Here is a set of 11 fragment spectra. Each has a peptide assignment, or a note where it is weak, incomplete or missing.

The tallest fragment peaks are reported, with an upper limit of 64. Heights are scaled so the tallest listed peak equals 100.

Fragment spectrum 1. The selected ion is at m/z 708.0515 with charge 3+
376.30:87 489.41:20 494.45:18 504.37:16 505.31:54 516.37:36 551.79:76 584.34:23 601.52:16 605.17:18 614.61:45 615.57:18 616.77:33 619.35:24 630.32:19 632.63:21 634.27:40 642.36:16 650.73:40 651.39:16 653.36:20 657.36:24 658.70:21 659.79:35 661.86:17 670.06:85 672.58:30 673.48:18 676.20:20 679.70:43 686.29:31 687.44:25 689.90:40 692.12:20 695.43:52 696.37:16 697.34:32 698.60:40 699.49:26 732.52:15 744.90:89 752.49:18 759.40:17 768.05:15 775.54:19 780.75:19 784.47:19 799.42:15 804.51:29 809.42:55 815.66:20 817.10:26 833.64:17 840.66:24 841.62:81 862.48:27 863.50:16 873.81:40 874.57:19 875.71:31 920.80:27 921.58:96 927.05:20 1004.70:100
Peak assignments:
- 376.30: y1
- 505.31: y2
- 634.27: y3
- 695.43: y11²⁺
- 516.37: b8²⁺
- 551.79: b9²⁺
- 744.90: b13²⁺
- 809.42: b14²⁺
- 873.81: b15²⁺
- 659.79: y10²⁺ or b11²⁺
- 804.51: y5 or b6
Peptide: [+229.1629]-SVLM[+15.9949]GANIASEVAEEK[+229.1629]
Match probability: 85%

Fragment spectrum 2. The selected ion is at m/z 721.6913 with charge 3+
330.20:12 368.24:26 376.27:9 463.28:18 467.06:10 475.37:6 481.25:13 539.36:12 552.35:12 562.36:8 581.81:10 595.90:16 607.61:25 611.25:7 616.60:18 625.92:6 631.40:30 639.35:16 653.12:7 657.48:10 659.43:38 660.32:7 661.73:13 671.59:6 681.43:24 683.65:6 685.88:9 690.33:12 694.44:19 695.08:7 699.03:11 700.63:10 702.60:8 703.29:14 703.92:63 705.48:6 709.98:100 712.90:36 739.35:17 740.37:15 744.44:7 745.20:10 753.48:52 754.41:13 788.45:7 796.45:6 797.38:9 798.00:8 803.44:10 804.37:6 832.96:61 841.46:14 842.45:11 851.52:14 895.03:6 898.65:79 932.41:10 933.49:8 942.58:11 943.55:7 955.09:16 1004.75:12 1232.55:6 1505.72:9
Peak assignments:
- 368.24: y3
- 481.25: y4
- 552.35: y5
- 639.35: y6
- 740.37: y7
- 841.46: y8
- 942.58: y9
- 616.60: y11²⁺
- 657.48: b4
- 932.41: b7
- 611.25: b9²⁺
- 661.73: b10²⁺
- 898.65: b15²⁺
- 955.09: b16²⁺
- 1004.75: b17²⁺
- 463.28: y4-H2O
- 703.29: b11-H2O²⁺
- 797.38: b13-H2O²⁺
- 832.96: b14-H2O²⁺
- 330.20: a1
- 933.49: b7 isotope
- 943.55: y9 isotope
Peptide: [+229.1629]-QIADM[+15.9949]AGC[+57.0215]ETTTSAIIVH
Match probability: 99%

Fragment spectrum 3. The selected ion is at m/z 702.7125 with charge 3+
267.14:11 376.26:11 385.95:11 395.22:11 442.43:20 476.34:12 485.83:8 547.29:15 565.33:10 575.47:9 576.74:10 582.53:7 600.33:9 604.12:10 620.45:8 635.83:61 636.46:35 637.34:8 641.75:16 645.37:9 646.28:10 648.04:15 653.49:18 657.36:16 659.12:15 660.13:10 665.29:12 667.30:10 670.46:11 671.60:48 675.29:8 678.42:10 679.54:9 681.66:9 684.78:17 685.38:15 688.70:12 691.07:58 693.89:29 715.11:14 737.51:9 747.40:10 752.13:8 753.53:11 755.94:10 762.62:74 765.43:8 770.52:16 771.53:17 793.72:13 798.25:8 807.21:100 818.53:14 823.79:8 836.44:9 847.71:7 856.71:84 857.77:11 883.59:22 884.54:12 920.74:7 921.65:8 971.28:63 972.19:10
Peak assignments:
- 267.14: y2
- 395.22: y3
- 565.33: y5
- 678.42: y6
- 765.43: y7
- 836.44: y8
- 657.36: b4
- 770.52: b5
- 883.59: b6
- 485.83: b7²⁺
- 600.33: b9²⁺
- 635.83: b10²⁺
- 671.60: b11²⁺
- 715.11: b12²⁺
- 771.53: b13²⁺
- 807.21: b14²⁺
- 856.71: b15²⁺
- 920.74: b16²⁺
- 971.28: b17²⁺
- 547.29: y5-H2O
- 747.40: y7-H2O
- 762.62: b13-H2O²⁺
- 847.71: b15-H2O²⁺
- 884.54: b6 isotope
Peptide: [+229.1629]-GEQILLSDNAASLAVQTF
Match probability: 90%

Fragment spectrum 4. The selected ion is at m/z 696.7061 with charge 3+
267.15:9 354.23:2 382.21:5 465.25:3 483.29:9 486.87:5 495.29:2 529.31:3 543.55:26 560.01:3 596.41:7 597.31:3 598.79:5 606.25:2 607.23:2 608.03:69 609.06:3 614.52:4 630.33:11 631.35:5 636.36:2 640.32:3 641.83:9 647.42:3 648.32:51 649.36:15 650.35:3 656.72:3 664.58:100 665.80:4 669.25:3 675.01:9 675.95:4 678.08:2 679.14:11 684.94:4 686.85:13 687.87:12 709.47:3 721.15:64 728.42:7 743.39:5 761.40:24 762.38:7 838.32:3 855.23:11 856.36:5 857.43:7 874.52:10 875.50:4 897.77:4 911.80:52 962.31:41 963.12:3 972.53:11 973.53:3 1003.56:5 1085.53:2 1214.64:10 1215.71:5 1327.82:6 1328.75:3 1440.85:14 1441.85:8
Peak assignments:
- 267.15: y2
- 648.32: y6
- 761.40: y7
- 874.52: y8
- 1003.56: y9
- 529.31: b3
- 728.42: b6
- 857.43: b7
- 972.53: b8
- 1085.53: b9
- 543.55: b9²⁺
- 1214.64: b10
- 608.03: b10²⁺
- 1327.82: b11
- 664.58: b11²⁺
- 1440.85: b12
- 721.15: b12²⁺
- 855.23: b15²⁺
- 911.80: b16²⁺
- 962.31: b17²⁺
- 630.33: y6-H2O
- 743.39: y7-H2O
- 382.21: b2-H2O
- 598.79: b10-H2O²⁺
- 649.36: y6 isotope
- 762.38: y7 isotope
- 875.50: y8 isotope
- 973.53: b8 isotope
- 1215.71: b10 isotope
- 1328.75: b11 isotope
- 1441.85: b12 isotope
Peptide: [+229.1629]-GIEAGAEDLEILPNGLTF
Match probability: 99%

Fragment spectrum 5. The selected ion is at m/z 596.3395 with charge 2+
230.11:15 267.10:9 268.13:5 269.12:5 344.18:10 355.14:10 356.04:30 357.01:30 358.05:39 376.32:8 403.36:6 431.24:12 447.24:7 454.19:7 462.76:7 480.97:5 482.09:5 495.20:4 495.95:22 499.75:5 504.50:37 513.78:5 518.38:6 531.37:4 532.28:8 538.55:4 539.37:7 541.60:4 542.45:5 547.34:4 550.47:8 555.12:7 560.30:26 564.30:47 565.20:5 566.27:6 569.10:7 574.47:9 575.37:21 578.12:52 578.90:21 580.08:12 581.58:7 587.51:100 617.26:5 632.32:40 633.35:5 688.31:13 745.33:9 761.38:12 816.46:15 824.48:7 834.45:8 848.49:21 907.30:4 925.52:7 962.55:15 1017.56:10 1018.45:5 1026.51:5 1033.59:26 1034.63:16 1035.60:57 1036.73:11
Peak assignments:
- 376.32: y1
- 447.24: y2
- 504.50: y3
- 575.37: y4
- 632.32: y5
- 761.38: y6
- 848.49: y7
- 344.18: b1
- 431.24: b2
- 560.30: b3
- 617.26: b4
- 688.31: b5
- 745.33: b6
- 816.46: b7
- 403.36: a2
- 532.28: a3
- 587.51: parent-H2O²⁺
- 633.35: y5 isotope
Peptide: [+229.1629]-NSEGAGAK[+229.1629]
Match probability: 99%

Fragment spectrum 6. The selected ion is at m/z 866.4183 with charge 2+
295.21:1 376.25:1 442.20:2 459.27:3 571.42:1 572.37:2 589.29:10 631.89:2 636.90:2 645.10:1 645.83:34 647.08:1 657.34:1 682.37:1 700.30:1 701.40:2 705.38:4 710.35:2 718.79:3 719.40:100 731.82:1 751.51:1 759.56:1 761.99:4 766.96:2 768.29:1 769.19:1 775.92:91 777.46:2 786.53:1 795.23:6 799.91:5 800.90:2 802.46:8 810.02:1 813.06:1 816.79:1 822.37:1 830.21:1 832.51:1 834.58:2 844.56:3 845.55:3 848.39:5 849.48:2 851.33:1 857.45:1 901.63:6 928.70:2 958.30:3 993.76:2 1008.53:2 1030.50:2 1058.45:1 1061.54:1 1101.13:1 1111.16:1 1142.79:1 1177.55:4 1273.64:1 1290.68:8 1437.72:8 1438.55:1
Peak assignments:
- 459.27: b2
- 901.63: b6
- 1177.55: b8
- 1290.68: b9
- 1437.72: b10
- 1438.55: b10 isotope
Peptide: [+229.1629]-TQPTDEEM[+15.9949]LFIY
Match probability: 90%

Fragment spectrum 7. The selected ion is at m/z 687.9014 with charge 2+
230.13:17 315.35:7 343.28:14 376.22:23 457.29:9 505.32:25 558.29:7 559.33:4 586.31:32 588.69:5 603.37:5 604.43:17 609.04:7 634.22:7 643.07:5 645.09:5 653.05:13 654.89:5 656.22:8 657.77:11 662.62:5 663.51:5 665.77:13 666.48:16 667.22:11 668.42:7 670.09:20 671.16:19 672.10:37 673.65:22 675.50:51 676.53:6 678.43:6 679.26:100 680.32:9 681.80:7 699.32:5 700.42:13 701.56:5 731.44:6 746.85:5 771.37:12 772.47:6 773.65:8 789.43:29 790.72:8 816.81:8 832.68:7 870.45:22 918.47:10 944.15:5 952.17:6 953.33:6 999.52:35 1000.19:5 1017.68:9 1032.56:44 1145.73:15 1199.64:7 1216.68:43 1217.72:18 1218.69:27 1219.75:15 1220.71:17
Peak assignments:
- 376.22: y1
- 505.32: y2
- 604.43: y3
- 675.50: y4
- 789.43: y5
- 918.47: y6
- 1032.56: y7
- 343.28: b1
- 457.29: b2
- 586.31: b3
- 700.42: b4
- 771.37: b5
- 870.45: b6
- 999.52: b7
- 315.35: a1
- 558.29: a3
- 679.26: parent-H2O²⁺
- 676.53: y4 isotope
- 701.56: b4 isotope
Peptide: [+229.1629]-LNENAVEK[+229.1629]
Match probability: 99%

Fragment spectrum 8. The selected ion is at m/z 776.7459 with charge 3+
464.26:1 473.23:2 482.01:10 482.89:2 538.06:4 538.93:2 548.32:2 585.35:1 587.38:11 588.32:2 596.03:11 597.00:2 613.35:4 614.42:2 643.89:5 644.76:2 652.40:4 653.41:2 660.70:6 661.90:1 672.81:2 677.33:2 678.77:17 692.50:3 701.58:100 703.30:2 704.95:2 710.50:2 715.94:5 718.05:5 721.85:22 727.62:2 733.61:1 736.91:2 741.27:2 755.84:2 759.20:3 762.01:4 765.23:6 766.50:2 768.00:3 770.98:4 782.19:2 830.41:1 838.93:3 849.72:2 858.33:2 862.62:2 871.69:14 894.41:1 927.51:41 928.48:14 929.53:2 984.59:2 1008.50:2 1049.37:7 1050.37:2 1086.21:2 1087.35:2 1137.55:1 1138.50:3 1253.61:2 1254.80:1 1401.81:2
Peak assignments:
- 587.38: y5
- 927.51: y8
- 538.06: b7²⁺
- 643.89: b9²⁺
- 1401.81: b10
- 701.58: b10²⁺
- 871.69: b13²⁺
- 1049.37: b16²⁺
- 770.98: parent-H2O³⁺
- 588.32: y5 isotope
- 928.48: y8 isotope
Peptide: [+229.1629]-ESIRETEVIDPQDLLEGR
Match probability: 90%

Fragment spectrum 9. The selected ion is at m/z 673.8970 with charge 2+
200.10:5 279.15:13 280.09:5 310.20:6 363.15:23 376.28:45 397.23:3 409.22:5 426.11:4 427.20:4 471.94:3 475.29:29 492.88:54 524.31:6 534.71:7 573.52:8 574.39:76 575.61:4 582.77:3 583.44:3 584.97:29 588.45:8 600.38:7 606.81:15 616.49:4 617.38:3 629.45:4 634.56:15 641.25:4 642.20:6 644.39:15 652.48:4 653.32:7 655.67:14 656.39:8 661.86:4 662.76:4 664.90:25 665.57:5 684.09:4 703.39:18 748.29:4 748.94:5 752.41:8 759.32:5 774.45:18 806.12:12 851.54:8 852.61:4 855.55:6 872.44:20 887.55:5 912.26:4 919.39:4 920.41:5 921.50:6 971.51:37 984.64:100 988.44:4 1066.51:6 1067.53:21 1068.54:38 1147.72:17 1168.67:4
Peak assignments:
- 376.28: y1
- 475.29: y2
- 588.45: y3
- 703.39: y4
- 774.45: y5
- 887.55: y6
- 984.64: y7
- 492.88: y7²⁺
- 1147.72: y8
- 574.39: y8²⁺
- 200.10: b2
- 363.15: b3
- 644.39: b6
- 759.32: b7
- 872.44: b8
- 971.51: b9
- 664.90: parent-H2O²⁺
Peptide: AQYPIADLVK[+229.1629]
Match probability: 99%

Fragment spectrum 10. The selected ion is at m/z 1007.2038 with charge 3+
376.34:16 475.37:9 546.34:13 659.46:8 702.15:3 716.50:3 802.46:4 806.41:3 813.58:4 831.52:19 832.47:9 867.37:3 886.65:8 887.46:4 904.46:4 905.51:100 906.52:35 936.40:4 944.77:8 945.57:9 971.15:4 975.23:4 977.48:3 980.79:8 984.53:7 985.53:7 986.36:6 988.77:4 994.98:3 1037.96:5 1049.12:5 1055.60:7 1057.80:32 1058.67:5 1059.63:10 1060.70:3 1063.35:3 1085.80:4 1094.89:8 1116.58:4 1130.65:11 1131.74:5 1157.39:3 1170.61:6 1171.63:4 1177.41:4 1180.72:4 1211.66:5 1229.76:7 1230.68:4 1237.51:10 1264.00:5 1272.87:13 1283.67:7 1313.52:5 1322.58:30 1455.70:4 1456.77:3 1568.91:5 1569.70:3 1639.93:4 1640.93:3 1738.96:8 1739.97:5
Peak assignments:
- 376.34: y1
- 475.37: y2
- 546.34: y3
- 659.46: y4
- 716.50: y5
- 831.52: y6
- 1059.63: y8
- 1130.65: y9
- 1229.76: y10
- 1057.80: y20²⁺
- 806.41: b6
- 905.51: b7
- 1116.58: b9
- 802.46: b15²⁺
- 980.79: b19²⁺
- 1037.96: b20²⁺
- 1094.89: b21²⁺
- 1180.72: b23²⁺
- 1237.51: b24²⁺
- 1322.58: b26²⁺
- 813.58: y6-H2O
- 1211.66: y10-H2O
- 984.53: b8-H2O
- 886.65: b17-H2O²⁺
- 1272.87: y24²⁺ or b25²⁺
- 832.47: y6 isotope
- 906.52: b7 isotope
- 1060.70: y8 isotope
- 1131.74: y9 isotope
- 1230.68: y10 isotope
Peptide: [+229.1629]-GTSTETVPNTNASGGSVVADLN[+0.9840]GLAVK[+229.1629] at M+1
Match probability: 90%

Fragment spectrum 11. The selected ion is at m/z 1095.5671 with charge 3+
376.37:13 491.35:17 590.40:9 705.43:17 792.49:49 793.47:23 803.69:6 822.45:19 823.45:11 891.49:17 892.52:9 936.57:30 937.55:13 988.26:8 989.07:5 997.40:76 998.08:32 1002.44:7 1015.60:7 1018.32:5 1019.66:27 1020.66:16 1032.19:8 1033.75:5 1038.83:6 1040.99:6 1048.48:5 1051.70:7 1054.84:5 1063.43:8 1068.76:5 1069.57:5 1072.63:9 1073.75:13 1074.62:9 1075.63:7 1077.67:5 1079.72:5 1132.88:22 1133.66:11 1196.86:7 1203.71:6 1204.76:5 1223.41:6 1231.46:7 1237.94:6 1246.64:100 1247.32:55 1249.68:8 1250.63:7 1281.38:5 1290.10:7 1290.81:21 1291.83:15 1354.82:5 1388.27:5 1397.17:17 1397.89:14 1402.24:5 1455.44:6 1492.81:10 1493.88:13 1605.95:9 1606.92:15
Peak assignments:
- 376.37: y1
- 491.35: y2
- 590.40: y3
- 705.43: y4
- 792.49: y5
- 891.49: y6
- 1019.66: y7
- 1203.71: y9
- 1290.81: y10
- 822.45: b5
- 1493.88: b12
- 1606.92: b13
- 997.40: b16²⁺
- 1040.99: b17²⁺
- 1246.64: b21²⁺
- 1397.17: b24²⁺
- 1072.63: y8-H2O
- 936.57: y15-H2O²⁺
- 1032.19: b17-H2O²⁺
- 1281.38: b22-H2O²⁺
- 1388.27: b24-H2O²⁺
- 793.47: y5 isotope
- 823.45: b5 isotope
- 892.52: y6 isotope
- 1020.66: y7 isotope
- 1204.76: y9 isotope
- 1291.83: y10 isotope
Peptide: [+229.1629]-TYNTIN[+0.9840]PTDGSVIC[+57.0215]QVSLAQVSDVDK[+229.1629] at M+1
Match probability: 45%
Runners-up: [+229.1629]-TYN[+0.9840]TINPTDGSVIC[+57.0215]QVSLAQVSDVDK[+229.1629] at M+1 [25%]; [+229.1629]-TYNTINPTDGSVIC[+57.0215]Q[+0.9840]VSLAQVSDVDK[+229.1629] at M+1 [10%]

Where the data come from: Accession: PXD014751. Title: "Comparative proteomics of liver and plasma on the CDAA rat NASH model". Taxonomy: Rattus norvegicus. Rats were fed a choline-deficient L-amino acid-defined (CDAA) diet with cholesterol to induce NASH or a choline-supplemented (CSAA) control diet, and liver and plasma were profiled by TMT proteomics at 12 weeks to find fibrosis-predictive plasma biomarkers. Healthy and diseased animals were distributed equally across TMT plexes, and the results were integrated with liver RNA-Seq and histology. Sample conditions: strain: Han Wistar (RjHan:WI); time: 12 weeks on diet; diet: CDAA and CSAA animals mixed in one TMT plex. Digested with trypsin. For these measurements the instrument was Orbitrap Fusion Lumos and fragmentation was done by CID. Low-resolution MS/MS; allow 0.5 m/z on fragment masses.